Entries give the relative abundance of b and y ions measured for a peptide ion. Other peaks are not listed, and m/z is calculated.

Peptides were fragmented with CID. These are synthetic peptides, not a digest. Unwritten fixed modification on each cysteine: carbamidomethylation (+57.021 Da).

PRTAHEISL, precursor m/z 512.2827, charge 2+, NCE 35
m_z: 219.134 | relInt: 160 | label: y2
m_z: 254.161 | relInt: 20 | label: b2
m_z: 282.156 | relInt: 50 | label: b5²⁺
m_z: 332.218 | relInt: 50 | label: y3
m_z: 346.677 | relInt: 660 | label: b6²⁺
m_z: 355.209 | relInt: 20 | label: b3
m_z: 403.219 | relInt: 1000 | label: b7²⁺
m_z: 426.246 | relInt: 30 | label: b4
m_z: 446.735 | relInt: 610 | label: b8²⁺
m_z: 461.261 | relInt: 30 | label: y4
m_z: 563.305 | relInt: 170 | label: b5
m_z: 598.320 | relInt: 30 | label: y5
m_z: 692.347 | relInt: 220 | label: b6
m_z: 770.404 | relInt: 30 | label: y7
m_z: 805.432 | relInt: 190 | label: b7
m_z: 892.464 | relInt: 20 | label: b8

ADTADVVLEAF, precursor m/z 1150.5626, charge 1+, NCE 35
m_z: 573.251 | relInt: 30 | label: b6
m_z: 578.318 | relInt: 20 | label: y5
m_z: 672.320 | relInt: 140 | label: b7
m_z: 785.404 | relInt: 140 | label: b8
m_z: 914.447 | relInt: 560 | label: b9
m_z: 985.484 | relInt: 1000 | label: b10

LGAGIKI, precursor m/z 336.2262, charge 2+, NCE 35
m_z: 132.102 | relInt: 390 | label: y1
m_z: 171.113 | relInt: 30 | label: b2
m_z: 242.150 | relInt: 200 | label: b3
m_z: 251.173 | relInt: 10 | label: y5²⁺
m_z: 260.197 | relInt: 80 | label: y2
m_z: 270.679 | relInt: 70 | label: b6²⁺
m_z: 279.684 | relInt: 560 | label: y6²⁺
m_z: 299.171 | relInt: 110 | label: b4
m_z: 373.281 | relInt: 10 | label: y3
m_z: 412.255 | relInt: 110 | label: b5
m_z: 430.302 | relInt: 220 | label: y4
m_z: 501.340 | relInt: 20 | label: y5
m_z: 540.350 | relInt: 1000 | label: b6
m_z: 558.361 | relInt: 420 | label: y6

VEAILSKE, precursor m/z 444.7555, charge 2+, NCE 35
m_z: 148.060 | relInt: 130 | label: y1
m_z: 229.118 | relInt: 550 | label: b2
m_z: 276.155 | relInt: 50 | label: y2
m_z: 300.155 | relInt: 210 | label: b3
m_z: 330.700 | relInt: 30 | label: y6²⁺
m_z: 363.187 | relInt: 230 | label: y3
m_z: 371.229 | relInt: 70 | label: b7²⁺
m_z: 395.221 | relInt: 40 | label: y7²⁺
m_z: 413.239 | relInt: 300 | label: b4
m_z: 476.271 | relInt: 470 | label: y4
m_z: 526.324 | relInt: 180 | label: b5
m_z: 589.356 | relInt: 240 | label: y5
m_z: 613.356 | relInt: 60 | label: b6
m_z: 660.393 | relInt: 1000 | label: y6
m_z: 741.451 | relInt: 300 | label: b7
m_z: 789.435 | relInt: 70 | label: y7